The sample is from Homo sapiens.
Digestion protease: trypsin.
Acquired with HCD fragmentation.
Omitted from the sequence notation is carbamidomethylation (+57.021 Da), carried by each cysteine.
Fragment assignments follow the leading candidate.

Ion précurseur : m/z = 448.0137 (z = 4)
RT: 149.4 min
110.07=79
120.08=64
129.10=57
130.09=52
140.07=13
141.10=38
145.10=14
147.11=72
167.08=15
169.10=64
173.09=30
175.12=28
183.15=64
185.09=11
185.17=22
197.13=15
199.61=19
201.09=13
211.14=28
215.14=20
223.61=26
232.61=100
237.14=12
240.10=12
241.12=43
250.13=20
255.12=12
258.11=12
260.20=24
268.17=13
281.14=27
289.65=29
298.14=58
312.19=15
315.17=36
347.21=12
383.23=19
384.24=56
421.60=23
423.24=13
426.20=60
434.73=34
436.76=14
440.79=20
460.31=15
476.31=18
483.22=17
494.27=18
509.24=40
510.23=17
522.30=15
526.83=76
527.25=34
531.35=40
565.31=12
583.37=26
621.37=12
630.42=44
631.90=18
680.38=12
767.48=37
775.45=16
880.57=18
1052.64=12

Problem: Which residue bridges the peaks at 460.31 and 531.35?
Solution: A gap of 71.04 fits alanine (A), residue mass 71.04.

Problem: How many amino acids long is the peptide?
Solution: Its length is 17 residues.

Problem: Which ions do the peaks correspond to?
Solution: 147.11 y1 +K; 260.20 y2 +I; 460.31 y4 +SL; 531.35 y5 +A; 630.42 y6 +V; 767.48 y7 +H; 384.24 y7^2; 880.57 y8 +L; 440.79 y8^2; 476.31 y9^2 +A; 526.83 y10^2 +T; 583.37 y11^2 +L; 631.90 y12^2 +P; 421.60 y12^3; 169.10 b2 +PA; 298.14 b3 +E; 426.20 b4 +Q; 527.25 b5 +T; 129.10 y1-H2O; 130.09 y1-NH3; 509.24 b5-H2O; 141.10 a2; 145.10 int. TA-CO; 173.09 int. TA; 183.15 int. PL-CO; 197.13 int. LT-H2O; 201.09 int. AE; 211.14 int. PL; 215.14 int. LT; 237.14 int. HV; 240.10 int. EQ-H2O; 258.11 int. EQ; 312.19 int. TPL; 383.23 int. PLTA; 423.24 int. TALH; 110.07 immonium H

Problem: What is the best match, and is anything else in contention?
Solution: PAEQTPLTALHVASLIK
Probability correct: 99%

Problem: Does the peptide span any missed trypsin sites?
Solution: No site was missed.

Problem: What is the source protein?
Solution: Aldehyde dehydrogenase 1A1 (ALDH1A1, P00352), residues 194 to 210.